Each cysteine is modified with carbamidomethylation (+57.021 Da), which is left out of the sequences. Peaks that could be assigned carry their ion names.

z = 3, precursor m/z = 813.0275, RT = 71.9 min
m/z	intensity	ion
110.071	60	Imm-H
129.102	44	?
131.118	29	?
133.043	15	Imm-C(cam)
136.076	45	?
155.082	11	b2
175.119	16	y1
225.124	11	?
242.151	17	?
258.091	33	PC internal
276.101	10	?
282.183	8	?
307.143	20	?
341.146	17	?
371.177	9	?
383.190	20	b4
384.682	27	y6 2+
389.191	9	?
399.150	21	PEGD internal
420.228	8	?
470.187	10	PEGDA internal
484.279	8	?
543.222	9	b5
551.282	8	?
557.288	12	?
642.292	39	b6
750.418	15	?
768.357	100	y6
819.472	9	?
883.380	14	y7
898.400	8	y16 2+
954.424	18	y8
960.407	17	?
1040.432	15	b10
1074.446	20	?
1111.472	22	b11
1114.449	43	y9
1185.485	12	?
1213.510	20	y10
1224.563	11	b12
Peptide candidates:
#1 PGLDCVPEGDALVCADPCQAHR, 99%
PTMs: only the fixed ones; Precursor error: -0.6 ppm; Matched intensity: 61%; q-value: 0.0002; Species: Homo sapiens; Termini: one end was not made by the enzyme

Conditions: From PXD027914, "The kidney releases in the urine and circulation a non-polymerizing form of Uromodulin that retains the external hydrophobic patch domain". Organism of origin: Homo sapiens. Sample conditions: material: urine; method: Orbitrap Exploris 480, FAIMS 3 compensation voltages, 180 min gradient. The proteins were cleaved with trypsin. Peptides were fragmented with HCD.